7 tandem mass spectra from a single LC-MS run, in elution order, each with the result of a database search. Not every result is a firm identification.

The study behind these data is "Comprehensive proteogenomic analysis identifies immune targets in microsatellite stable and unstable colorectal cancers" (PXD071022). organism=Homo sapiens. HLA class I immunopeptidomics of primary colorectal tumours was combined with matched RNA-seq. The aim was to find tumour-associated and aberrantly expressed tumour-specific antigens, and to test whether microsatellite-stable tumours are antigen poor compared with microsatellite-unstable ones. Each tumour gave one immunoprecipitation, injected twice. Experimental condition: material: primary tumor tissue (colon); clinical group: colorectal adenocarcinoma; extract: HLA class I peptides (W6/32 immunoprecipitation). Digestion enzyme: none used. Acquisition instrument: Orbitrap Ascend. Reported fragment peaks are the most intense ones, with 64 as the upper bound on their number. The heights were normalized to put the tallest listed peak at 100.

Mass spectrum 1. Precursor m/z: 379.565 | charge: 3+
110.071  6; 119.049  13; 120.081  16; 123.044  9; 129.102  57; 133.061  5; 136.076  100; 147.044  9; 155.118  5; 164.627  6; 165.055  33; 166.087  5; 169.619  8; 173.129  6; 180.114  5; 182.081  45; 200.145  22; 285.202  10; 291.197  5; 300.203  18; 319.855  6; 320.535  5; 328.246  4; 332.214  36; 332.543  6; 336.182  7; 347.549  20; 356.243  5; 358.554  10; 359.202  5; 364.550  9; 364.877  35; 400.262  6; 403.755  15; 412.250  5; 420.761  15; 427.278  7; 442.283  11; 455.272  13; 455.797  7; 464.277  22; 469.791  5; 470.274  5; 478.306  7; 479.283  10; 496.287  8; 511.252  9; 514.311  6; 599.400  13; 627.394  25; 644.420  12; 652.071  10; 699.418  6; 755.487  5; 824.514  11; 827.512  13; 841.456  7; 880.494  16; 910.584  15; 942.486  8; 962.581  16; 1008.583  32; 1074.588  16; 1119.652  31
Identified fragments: 129.102 b2^2, 136.076 imm Y, 182.081 y1, 469.791 b8-17^2, 478.306 b8^2, 496.287 y8-17^2, 599.400 a5, 627.394 b5, 755.487 b6, 824.514 b7-18, 880.494 y7, 1008.583 y8
Rank 1: KKVDRKSLY
ID confidence: very likely, 95%
Calculated monoisotopic mass: 1135.6713 Da; Bonds covered: 5 of 8; Organism: Homo sapiens; Measured neutral mass: 1135.673 Da
Probable co-eluting peptide: RKAASLKSNY (3+), giving 285.202 b2, 356.243 b3, 427.278 b4, 511.252 y4, 514.311 b5

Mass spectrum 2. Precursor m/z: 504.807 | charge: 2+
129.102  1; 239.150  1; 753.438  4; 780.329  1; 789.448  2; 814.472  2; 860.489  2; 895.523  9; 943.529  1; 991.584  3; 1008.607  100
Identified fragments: 239.150 b2-17, 753.438 y7, 789.448 b7-17, 860.489 b8-17, 1008.607 precursor
Rank 1: VRHGRSLAL
ID confidence: toss-up, 60%
Measured neutral mass: 1007.599 Da

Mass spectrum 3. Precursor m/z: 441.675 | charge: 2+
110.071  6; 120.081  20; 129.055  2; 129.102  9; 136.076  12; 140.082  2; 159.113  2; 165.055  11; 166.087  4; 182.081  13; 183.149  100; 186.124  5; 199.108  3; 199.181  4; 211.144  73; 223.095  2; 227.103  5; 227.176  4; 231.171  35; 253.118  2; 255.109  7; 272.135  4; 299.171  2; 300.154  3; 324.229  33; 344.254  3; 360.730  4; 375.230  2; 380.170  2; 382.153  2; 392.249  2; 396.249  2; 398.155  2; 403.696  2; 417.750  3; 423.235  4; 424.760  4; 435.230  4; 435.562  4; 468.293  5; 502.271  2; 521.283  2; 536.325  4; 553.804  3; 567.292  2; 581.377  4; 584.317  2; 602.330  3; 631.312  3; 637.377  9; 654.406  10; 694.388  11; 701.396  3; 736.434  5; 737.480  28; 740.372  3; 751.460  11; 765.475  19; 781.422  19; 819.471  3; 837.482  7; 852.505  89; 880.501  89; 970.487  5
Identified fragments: no ion series assigned
Rank 1: unassigned
Measured neutral mass: 881.335 Da

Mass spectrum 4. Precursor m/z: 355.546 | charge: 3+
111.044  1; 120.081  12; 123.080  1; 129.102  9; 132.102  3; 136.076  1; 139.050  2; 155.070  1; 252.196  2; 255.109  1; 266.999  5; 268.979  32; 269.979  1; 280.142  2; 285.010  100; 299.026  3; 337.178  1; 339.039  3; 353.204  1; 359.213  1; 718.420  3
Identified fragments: no ion series assigned
Rank 1: none found
Measured neutral mass: 1063.616 Da

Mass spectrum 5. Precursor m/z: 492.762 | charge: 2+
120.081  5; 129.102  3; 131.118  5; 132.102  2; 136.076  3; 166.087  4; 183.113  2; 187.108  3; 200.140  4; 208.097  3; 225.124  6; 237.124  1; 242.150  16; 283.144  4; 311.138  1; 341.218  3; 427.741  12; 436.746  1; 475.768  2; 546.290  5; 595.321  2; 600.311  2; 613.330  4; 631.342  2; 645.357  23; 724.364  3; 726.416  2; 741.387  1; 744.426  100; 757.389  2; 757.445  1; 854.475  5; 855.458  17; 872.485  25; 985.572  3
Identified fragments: no ion series assigned
Rank 1: no confident match
Measured neutral mass: 983.509 Da

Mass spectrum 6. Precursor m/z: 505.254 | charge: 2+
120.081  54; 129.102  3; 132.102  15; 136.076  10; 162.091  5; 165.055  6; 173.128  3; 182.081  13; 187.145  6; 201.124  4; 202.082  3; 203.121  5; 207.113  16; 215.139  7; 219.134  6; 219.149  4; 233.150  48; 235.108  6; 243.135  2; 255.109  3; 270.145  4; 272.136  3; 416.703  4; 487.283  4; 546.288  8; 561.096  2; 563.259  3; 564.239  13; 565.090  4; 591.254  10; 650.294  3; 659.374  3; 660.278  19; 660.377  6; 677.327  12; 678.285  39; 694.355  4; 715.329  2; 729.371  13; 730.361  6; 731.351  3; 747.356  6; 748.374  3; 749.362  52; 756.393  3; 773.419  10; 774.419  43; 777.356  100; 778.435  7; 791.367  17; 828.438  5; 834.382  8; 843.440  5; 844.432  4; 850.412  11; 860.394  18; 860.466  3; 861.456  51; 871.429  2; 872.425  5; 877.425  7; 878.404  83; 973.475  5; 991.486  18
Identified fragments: 132.102 y1, 173.128 internal VT-28, 201.124 internal VT, 215.139 y2-18, 233.150 y2, 255.109 b2-17, 272.136 b2, 563.259 a5, 591.254 b5, 650.294 a6, 660.278 b6-18, 678.285 b6, 749.362 a7, 777.356 b7, 850.412 a8, 860.394 b8-18, 878.404 b8
Rank 1: DRTAM[+15.9949]SVTL
ID confidence: toss-up, 45%
Other possibilities: DRTSMSVTL (toss-up, 40%)
Another sequence also explains some of the peaks.
Measured neutral mass: 1008.493 Da

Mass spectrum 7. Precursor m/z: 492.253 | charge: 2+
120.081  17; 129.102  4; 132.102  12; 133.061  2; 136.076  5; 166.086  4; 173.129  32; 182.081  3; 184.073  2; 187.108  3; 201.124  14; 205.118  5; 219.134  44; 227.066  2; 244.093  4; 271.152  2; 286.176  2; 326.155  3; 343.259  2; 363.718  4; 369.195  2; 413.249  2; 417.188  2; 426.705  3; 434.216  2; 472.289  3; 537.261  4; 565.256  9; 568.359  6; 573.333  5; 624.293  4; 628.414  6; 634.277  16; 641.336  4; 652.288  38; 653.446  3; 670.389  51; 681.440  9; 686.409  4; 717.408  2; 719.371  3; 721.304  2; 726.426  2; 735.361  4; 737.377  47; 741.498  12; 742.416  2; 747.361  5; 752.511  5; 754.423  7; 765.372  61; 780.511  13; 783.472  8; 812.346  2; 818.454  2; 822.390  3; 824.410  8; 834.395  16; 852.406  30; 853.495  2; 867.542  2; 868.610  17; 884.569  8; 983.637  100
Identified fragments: 132.102 y1, 136.076 imm Y, 201.124 y2-18, 219.134 y2, 271.152 b2, 417.188 b3-17, 426.705 b7^2, 434.216 b3, 537.261 a4, 565.256 b4, 624.293 a5, 634.277 b5-18, 652.288 b5, 737.377 a6, 747.361 b6-18, 765.372 b6, 824.410 a7, 834.395 b7-18, 852.406 b7
Rank 1: NRYMSISL
ID confidence: very likely, 95%
Calculated monoisotopic mass: 982.4906 Da; Bonds covered: 6 of 7; Organism: Homo sapiens; Measured neutral mass: 982.491 Da